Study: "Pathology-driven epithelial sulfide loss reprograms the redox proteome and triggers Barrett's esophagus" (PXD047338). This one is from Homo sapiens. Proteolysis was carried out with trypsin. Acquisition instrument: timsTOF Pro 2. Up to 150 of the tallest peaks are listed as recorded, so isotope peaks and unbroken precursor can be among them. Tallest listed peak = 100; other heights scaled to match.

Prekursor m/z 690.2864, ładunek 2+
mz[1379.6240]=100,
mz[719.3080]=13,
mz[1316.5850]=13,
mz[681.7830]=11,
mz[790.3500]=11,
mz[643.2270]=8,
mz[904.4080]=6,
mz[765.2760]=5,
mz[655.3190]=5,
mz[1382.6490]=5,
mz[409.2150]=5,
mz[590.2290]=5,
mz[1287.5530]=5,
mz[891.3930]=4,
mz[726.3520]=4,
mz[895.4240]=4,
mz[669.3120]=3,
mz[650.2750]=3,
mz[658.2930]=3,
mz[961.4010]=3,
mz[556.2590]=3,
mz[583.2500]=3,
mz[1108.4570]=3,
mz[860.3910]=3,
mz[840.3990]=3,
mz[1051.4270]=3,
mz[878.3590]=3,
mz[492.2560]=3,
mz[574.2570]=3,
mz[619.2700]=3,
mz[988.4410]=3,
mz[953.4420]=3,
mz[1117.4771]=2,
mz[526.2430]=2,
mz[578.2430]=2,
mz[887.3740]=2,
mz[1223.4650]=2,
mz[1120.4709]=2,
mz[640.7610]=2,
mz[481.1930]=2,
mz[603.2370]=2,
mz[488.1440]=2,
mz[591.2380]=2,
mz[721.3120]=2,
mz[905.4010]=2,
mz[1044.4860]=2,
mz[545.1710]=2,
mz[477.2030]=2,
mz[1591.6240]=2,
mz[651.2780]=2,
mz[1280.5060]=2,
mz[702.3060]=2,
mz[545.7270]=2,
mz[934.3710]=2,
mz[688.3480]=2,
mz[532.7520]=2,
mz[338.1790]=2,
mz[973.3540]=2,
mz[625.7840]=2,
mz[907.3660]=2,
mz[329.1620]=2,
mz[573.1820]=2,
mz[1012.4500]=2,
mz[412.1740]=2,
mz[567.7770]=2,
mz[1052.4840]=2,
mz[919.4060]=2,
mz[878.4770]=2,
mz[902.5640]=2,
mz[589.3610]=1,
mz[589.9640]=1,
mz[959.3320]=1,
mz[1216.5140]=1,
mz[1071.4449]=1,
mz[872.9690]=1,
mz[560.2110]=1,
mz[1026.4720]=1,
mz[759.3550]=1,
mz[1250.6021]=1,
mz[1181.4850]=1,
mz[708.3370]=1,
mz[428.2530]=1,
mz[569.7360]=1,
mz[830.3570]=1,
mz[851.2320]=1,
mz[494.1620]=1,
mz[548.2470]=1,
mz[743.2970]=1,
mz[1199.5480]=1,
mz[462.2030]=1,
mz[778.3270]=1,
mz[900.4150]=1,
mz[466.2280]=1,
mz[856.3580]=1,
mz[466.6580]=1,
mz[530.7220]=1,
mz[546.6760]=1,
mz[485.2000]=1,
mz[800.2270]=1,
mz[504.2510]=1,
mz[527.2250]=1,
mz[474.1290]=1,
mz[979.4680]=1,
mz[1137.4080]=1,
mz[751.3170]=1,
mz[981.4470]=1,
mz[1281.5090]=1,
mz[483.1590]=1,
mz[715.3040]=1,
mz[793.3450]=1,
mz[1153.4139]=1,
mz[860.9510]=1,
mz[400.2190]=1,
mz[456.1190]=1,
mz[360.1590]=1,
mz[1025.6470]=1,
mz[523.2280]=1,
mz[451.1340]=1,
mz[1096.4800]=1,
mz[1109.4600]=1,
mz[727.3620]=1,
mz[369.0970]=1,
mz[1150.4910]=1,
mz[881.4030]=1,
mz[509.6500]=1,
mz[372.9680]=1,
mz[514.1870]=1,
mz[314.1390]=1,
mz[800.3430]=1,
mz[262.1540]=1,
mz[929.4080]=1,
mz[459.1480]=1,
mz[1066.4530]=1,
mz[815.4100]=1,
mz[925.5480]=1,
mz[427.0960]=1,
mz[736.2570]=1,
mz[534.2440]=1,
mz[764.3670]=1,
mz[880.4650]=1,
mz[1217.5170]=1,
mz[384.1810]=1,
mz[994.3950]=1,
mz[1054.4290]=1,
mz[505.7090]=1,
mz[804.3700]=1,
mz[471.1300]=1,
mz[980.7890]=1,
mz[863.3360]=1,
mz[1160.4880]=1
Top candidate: VGDGM(+15.99)NAYM(+15.99)AYR 99%
Modified residues: oxidation on M5 and oxidation on M9; Chemical formula: C57H86N16O20S2; Precursor error: -4.6 ppm; Explained intensity: 24%; Protein: Sorting nexin-2 (SNX2, O60749)
Peaks accounted for: 338.1790: y2, 409.2150: y3, 492.2560: y4-CH4SO, 556.2590: y4, 590.2290: b6, 591.2380: b6 M+1, 603.2370: y10-H2O++, 640.7610: y11++, 655.3190: y5-CH4SO, 658.2930: precursor-CH4SO++, 681.7830: precursor-NH3++, 719.3080: y5, 726.3520: y6-CH4SO, 727.3620: y6-CH4SO M+1, 790.3500: y6, 840.3990: y7-CH4SO, 887.3740: y7-NH3, 904.4080: y7, 1051.4270: y8, 1108.4570: y9, 1109.4600: y9 M+1, 1223.4650: y10, 1280.5060: y11, 1281.5090: y11 M+1